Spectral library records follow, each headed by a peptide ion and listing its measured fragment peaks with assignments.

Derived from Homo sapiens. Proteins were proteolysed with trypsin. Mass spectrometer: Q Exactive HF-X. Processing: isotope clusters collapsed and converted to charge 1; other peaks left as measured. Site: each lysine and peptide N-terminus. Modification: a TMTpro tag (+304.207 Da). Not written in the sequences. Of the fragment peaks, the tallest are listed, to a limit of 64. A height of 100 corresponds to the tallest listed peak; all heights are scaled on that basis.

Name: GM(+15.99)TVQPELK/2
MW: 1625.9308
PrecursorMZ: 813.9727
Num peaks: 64
110.072 14
136.076 4
138.055 6
173.150 3
175.119 14
179.170 5
230.170 30
232.177 7
233.180 13
276.216 8
300.448 5
303.177 4
304.162 13
305.214 25 intact tag
307.104 4
323.225 12
335.099 13
362.236 11 b1
388.288 10
432.151 4
433.274 4
445.273 5 b2-CH4SO
451.320 63 y1
492.310 4
509.272 3 b2
518.326 4
546.321 11 b3-CH4SO
550.389 7
564.405 25 y2
610.319 11 b3
617.395 9
629.359 7
645.390 20 b4-CH4SO
662.416 6
681.394 4 a4
687.446 3
693.447 4 y3
709.388 14 b4
745.453 6
773.449 54 b5-CH4SO
790.501 100 y4
806.461 5
809.453 3 a5
837.448 21 b5
900.548 7 y5-H2O
901.533 15 y5-NH3
918.561 10 y5
999.546 8 b7-CH4SO
1017.628 15 y6
1083.646 5
1112.632 11 b8-CH4SO
1118.678 5 y7
1126.642 4
1258.734 3
1333.774 3
1368.576 5
1372.586 4
1401.805 44
1406.818 65
1465.781 8
1467.759 4
1469.803 4
1528.708 12
1562.943 73
Probability: 99%

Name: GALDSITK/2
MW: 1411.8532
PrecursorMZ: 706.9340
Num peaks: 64
110.072 4
136.076 3
173.150 3
175.119 5
175.157 2
179.170 3
230.170 28
232.177 5
233.180 10
233.187 2
248.195 2
300.449 3
305.214 19 intact tag
322.188 4
323.225 3
362.236 17 b1
376.252 2
388.288 5
391.233 2
396.245 3
405.278 10 a2
433.274 28 b2
451.321 29 y1
489.336 2
518.363 4 a3
534.357 2 y2-H2O
538.353 2
546.358 13 b3
552.369 34 y2
563.385 2
565.365 2
591.350 2
592.353 3
620.357 5
661.385 50 b4
665.453 9 y3
679.394 3
720.422 3 a5
730.410 5 b5-H2O
748.417 34 b5
752.485 34 y4
815.495 2
833.508 12 a6
843.492 8 b6-H2O
861.502 20 b6
867.513 12 y5
944.541 4 b7-H2O
962.548 10 b7
980.597 3 y6
1019.553 3
1028.580 4
1051.635 4 y7
1108.655 8
1165.678 2
1180.691 6
1183.701 7
1233.713 8
1238.723 11
1250.738 7
1251.728 44
1254.640 2
1256.742 100
1394.854 3
1412.864 77 precursor
Probability: 99%

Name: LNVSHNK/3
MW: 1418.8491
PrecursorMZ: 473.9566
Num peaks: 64
110.072 100 immonium H
120.081 2
155.093 1
157.134 2
167.093 1
175.119 3
179.093 2
186.124 1 int. NV-CO
195.088 1
195.656 2
197.104 5 int. SH-CO
207.088 3 int. SH-H2O
207.643 1
208.072 1
210.129 3
210.498 1
214.119 1 int. NV
225.099 8 int. SH
230.171 8
232.177 2
233.180 3
235.083 1
248.194 1
252.109 6 int. HN
253.093 2
261.156 1
266.675 1
270.120 3
304.212 1
305.214 20 intact tag
323.225 6
339.141 2 int. SHN
340.126 2
342.203 3
361.183 3
388.288 7
390.304 5 a1
395.232 1 y4^2+
404.227 2
405.251 1
418.299 23 b1
435.327 1
442.275 1
451.321 21 y1
461.306 1
465.763 3
504.348 4 a2
532.343 57 b2
548.338 3 y2-NH3
558.330 1
565.364 33 y2
576.333 1
603.417 11 a3
631.411 23 b3
690.447 4 a4
700.432 11 b4-H2O
702.422 14 y3
718.443 22 b4
789.453 5 y4
837.491 2 b5-H2O
1002.569 1 y6
1097.595 1
1109.621 1
1262.739 2
Probability: 99%

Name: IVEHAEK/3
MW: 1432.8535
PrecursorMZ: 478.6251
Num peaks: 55
110.072 100 immonium H
120.081 4
136.071 4
136.076 2
156.077 1
173.093 1
175.119 5
181.109 3 int. HA-CO
183.150 1
201.099 2
207.643 2
209.104 5 int. HA
209.714 1
209.723 1
221.104 4
230.171 7
232.177 2
233.180 3
239.114 1 int. EH-CO
249.099 3 int. EH-H2O
258.145 1
267.109 5 int. EH
305.214 12 intact tag
320.136 3 int. EHA-H2O
323.225 7
338.146 3 int. EHA
347.236 1
362.236 1
366.177 2 int. VEH
388.288 3
390.304 7 a1
418.299 26 b1
442.274 2
451.321 16 y1
489.372 1 a2
517.368 20 b2
562.353 4 y2-H2O
580.364 16 y2
618.416 6 a3
642.357 1
646.411 48 b3
651.401 21 y3
737.464 1
745.375 1
755.474 3 a4
783.469 19 b4
788.459 7 y4
854.507 4 b5
917.500 1 y5
983.549 2 b6
1016.571 2 y6
1123.624 2
1129.657 1
1273.726 1
1277.738 3
Probability: 99%

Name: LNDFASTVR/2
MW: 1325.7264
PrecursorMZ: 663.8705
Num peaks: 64
110.072 8
112.087 6 immonium R-NH3
115.087 3
116.071 8
120.081 28 immonium F
142.098 4
158.093 12 y1-NH3
173.129 6 int. TV-CO
175.119 57 y1
201.124 4 int. TV
219.113 3 int. FA
230.078 5 int. ND
230.171 14
232.177 4
233.180 5
257.161 8 y2-NH3
274.188 7 y2
300.444 7
305.214 14 intact tag
323.226 4
324.188 3
343.162 3
358.210 3 y3-NH3
361.184 9
375.235 6 y3
377.147 7 int. NDF
389.183 3
390.305 4 a1
418.299 9 b1
424.289 3
427.232 3
445.241 4 y4-NH3
448.184 5 int. NDFA
451.321 8
452.283 7
462.268 4 y4
532.344 4 b2
533.305 6 y5
538.352 5
580.343 9
636.347 3
647.370 36 b3
680.374 81 y6
748.491 9
762.472 4
794.440 11 b4
795.400 4 y7
859.525 3
865.476 5 b5
892.420 3 y8-NH3
909.442 8 y8
934.499 6 b6-H2O
952.507 3 b6
1079.549 3
1094.564 4
1097.573 4
1130.563 3
1148.576 25
1152.590 19
1154.595 12
1165.598 97
1170.613 100
1170.711 3
1199.613 5
Probability: 99%

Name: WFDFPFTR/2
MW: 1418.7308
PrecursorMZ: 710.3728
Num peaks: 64
110.072 6
112.087 3 immonium R-NH3
115.087 2
116.071 2
120.081 14 immonium F
144.077 2
158.093 6 y1-NH3
159.092 4 immonium W
175.119 25 y1
209.104 2
216.134 3
217.134 9 int. FP-CO
230.170 5
233.180 2
244.107 2
245.129 10 int. FP
249.124 2 int. FT
259.140 7 y2-NH3
263.103 2 int. FD
276.167 4 y2
305.214 6 intact tag
323.225 2
328.165 2 int. PFT-H2O
346.176 4 int. PFT
363.202 2
391.176 2
392.197 2 int. FPF
404.283 2
406.209 3 y3-NH3
418.298 2
451.321 2
460.256 2
463.299 6 a1
485.251 2
491.295 8 b1
503.262 14 y4-NH3
520.289 15 y4
590.347 5
607.325 2
623.331 3
638.364 3 b2
644.467 2
649.346 5 y5-H2O
650.330 9 y5-NH3
661.385 3
667.357 100 y5
753.390 29 b3
765.357 2 y6-NH3
782.384 3 y6
872.465 3 a4
900.459 11 b4
929.453 4 y7
1115.532 2
1187.570 2
1190.575 2
1241.578 7
1246.595 11
1258.602 34
1258.730 4
1263.618 47
1263.747 4
1286.596 1
1291.612 2
1419.741 11 precursor
Probability: 99%